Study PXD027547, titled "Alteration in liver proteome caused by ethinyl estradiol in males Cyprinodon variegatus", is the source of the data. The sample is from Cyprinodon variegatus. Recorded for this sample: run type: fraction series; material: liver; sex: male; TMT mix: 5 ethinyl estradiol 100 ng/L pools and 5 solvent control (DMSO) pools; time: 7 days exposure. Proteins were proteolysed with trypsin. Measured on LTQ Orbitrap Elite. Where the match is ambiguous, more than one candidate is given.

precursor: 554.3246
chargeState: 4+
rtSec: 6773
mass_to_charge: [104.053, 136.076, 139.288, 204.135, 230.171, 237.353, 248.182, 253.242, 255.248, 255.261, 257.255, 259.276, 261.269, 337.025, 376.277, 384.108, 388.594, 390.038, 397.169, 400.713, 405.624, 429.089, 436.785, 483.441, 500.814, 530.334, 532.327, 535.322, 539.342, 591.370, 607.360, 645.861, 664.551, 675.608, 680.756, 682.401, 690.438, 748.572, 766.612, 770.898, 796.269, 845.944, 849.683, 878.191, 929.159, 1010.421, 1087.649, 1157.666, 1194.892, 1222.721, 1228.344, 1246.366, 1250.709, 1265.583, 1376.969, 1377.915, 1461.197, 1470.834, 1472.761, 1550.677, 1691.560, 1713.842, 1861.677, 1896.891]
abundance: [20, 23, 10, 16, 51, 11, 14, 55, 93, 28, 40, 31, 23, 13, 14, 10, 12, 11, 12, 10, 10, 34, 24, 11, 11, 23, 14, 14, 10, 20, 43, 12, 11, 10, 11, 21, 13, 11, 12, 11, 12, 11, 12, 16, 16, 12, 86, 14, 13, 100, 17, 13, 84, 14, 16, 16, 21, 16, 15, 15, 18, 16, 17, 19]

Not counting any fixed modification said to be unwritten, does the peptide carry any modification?
Yes. Reportable: a TMT 6/10/11-plex tag on the N-terminus, a TMT 6/10/11-plex tag on K3 and a TMT 6/10/11-plex tag on K14.

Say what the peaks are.
y1+ +K[TMT6plex] at 376.277; y4+ +GSS at 607.360; b4++ at 436.785; b5++ +Q at 500.814; b6+ +S at 1087.649; b7+ +Y at 1250.709; b8++ +L at 682.401; y3-H2O+ at 532.327; b6-H2O++ at 535.322; a7+ at 1222.721; immonium M at 104.053; immonium Y at 136.076; cleaved tag at 230.171

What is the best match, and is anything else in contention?
[TMT6plex]-LGK[TMT6plex]DQSYLIMGSSK[TMT6plex]
Match probability: 0.99
Alternative assignments: none found